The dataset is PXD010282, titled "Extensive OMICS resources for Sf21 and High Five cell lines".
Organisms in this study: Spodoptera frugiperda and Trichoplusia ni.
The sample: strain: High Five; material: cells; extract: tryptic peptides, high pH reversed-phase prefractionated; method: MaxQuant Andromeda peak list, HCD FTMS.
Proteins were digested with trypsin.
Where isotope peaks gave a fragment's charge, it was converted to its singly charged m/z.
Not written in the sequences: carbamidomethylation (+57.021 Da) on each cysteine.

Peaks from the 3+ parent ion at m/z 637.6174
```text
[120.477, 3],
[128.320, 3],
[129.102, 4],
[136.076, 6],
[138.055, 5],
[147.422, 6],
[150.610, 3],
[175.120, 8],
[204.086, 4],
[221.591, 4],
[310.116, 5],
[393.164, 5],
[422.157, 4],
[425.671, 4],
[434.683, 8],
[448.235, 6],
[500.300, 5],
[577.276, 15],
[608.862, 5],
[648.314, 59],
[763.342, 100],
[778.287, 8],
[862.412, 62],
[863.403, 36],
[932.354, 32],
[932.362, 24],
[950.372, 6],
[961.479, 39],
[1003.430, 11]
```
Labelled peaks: 175.120 is y1 | 448.235 is y3 | 577.276 is y4 | 648.314 is y5 | 763.342 is y6 | 862.412 is y7 | 961.479 is y8 | 310.116 is b3 | 778.287 is b7 | 950.372 is b9 | 932.354 is b9-18 | 136.076 is Imm-Y
Peptide candidates:
* GDHYGTM[Oxidation]ATVVDAECIR | confident
Calculated mass: 1909.8298 Da; Precursor mass error: +0.3 ppm; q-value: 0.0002; Source protein: 5'-3' exoribonuclease 1 (LOC113502334, A0A7E5WHN5); Species: Trichoplusia ni; Measured neutral mass: 1909.830 Da; Order taken from the database: G1-H3, Y4-M7, A8-T9, C15-I16